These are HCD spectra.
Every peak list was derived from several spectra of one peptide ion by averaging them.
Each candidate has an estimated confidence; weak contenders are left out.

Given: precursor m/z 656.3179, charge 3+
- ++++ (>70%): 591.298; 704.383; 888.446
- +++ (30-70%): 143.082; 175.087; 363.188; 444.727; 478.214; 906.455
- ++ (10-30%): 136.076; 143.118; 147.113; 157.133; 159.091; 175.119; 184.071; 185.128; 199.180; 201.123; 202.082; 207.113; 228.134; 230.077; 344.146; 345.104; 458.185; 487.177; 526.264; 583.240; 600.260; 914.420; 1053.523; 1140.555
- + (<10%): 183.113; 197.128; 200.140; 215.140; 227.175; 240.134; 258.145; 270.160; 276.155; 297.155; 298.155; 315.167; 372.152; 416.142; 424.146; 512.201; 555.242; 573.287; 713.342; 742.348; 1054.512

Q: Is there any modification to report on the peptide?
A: Modified: yes (oxidation on W11).

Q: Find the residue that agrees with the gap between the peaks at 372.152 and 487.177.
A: The two peaks differ by 115.025; this matches aspartate (D), residue mass 115.027.

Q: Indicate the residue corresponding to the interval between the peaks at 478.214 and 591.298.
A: The match is leucine or isoleucine (L/I): gap 113.084, residue mass 113.084.

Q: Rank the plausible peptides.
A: AANDDLLNSFW[Oxidation]LLDSEK
Reliability: secure

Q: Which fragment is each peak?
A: 888.446 -> y(7)-H2O, 704.383 -> y(6), 591.298 -> y(5), 478.214 -> y(4), 363.188 -> y(3), 444.727 -> y(7)-H2O^2, 906.455 -> y(7), 143.082 -> b(2), 345.104 -> int. NDD, 147.113 -> y(1), 230.077 -> int. ND, 600.260 -> b(6), 159.091 -> immonium W, 1053.523 -> y(8), 583.240 -> b(6)-NH3, 487.177 -> b(5), 1140.555 -> y(9), 458.185 -> int. NDDL, 228.134 -> int. LN, 344.146 -> int. DDL, 202.082 -> int. NS, 184.071 -> int. NS-H2O, 199.180 -> int. LL-CO, 914.420 -> b(9), 315.167 -> int. LNS, 1054.512 -> y(8) M+1, 276.155 -> y(2), 372.152 -> b(4), 713.342 -> b(7), 227.175 -> int. LL, 573.287 -> y(5)-H2O, 416.142 -> int. ANDD, 258.145 -> y(2)-H2O, 297.155 -> int. LNS-H2O, 200.140 -> int. LN-CO

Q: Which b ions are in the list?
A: b2, b4, b5, b6, b7 and b9.

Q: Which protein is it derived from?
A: Autonomous glycyl radical cofactor (grcA, P68066), residues 10 to 26.

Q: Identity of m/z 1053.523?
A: m/z 1053.523 is assigned as y(8), that is, the last 8 residues (FWLLDSEK), charge 1+.